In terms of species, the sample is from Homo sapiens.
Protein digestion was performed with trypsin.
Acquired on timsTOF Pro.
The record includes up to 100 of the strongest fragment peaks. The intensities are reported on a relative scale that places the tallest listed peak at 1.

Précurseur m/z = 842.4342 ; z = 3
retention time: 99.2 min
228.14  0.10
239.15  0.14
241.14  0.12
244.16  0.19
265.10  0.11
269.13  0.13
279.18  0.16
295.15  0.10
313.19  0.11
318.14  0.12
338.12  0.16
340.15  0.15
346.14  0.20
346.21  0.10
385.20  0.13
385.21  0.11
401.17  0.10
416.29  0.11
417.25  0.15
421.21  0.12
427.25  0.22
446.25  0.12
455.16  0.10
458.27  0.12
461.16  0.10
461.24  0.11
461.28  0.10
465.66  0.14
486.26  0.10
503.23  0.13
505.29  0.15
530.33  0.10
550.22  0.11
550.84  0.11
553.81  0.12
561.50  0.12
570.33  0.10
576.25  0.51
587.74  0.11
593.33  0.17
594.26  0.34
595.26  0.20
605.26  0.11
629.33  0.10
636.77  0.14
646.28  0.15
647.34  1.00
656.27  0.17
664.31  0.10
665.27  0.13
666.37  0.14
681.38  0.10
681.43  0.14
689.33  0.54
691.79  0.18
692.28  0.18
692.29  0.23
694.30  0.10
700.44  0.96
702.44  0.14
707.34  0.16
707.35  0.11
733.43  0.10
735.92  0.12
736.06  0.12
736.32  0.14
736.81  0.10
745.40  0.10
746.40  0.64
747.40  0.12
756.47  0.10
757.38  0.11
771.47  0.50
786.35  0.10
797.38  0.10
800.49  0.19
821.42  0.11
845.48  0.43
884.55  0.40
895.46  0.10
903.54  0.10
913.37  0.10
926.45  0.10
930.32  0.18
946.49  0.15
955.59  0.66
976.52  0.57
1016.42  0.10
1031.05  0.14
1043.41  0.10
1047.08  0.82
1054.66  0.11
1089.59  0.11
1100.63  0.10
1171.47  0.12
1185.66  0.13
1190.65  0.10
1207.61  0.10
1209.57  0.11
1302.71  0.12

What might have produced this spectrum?
YC(+71.04)TFNDDIQGTAAVALAGLLAAQK [secure, 99%]

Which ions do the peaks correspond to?
y3: 346.21
y4: 417.25
y5: 530.33
y7: 700.44
y8: 771.47
y9: 884.55
y10: 955.59
y11: 1054.66
b2: 338.12
b7: 930.32
b8: 1043.41
b9: 1171.47
y16-NH3++: 733.43

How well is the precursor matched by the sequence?
The theoretical m/z is 842.4283, which gives an error of +7.0 ppm.